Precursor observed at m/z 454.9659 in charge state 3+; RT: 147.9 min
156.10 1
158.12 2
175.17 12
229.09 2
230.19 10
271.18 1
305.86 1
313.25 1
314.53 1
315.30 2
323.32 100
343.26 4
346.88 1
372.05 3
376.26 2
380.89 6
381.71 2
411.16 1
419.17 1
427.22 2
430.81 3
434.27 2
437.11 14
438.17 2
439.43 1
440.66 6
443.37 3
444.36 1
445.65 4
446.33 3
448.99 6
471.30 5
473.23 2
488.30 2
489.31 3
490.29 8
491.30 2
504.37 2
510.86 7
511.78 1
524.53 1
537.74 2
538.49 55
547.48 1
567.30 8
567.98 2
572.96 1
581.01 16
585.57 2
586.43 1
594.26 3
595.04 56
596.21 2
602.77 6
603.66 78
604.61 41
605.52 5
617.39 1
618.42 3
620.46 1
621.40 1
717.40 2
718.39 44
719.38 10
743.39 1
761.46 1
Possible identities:
1. (tmt)-LFLDK(tmt)IR (99%)
Explained intensity: 55%; Bonds covered: 6 of 6; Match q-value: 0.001; Precursor neutral mass: 1361.876 Da; Order taken from the database: none
Annotation:
mz,ion
158.12,y1-NH3
175.17,y1
323.32,y3 2+
343.26,b1
380.89,y4 2+
437.11,y5 2+
490.29,b2
491.30,b2 isotope
510.86,y6 2+
538.49,b5 2+
595.04,b6 2+
718.39,b4
719.38,b4 isotope

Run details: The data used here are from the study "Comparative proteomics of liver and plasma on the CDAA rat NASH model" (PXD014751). Material from Rattus norvegicus was analysed. Protease for the digest: trypsin. Instrument and fragmentation method: Orbitrap Fusion Lumos, CID. Low-resolution MS/MS; allow 0.5 m/z on fragment masses.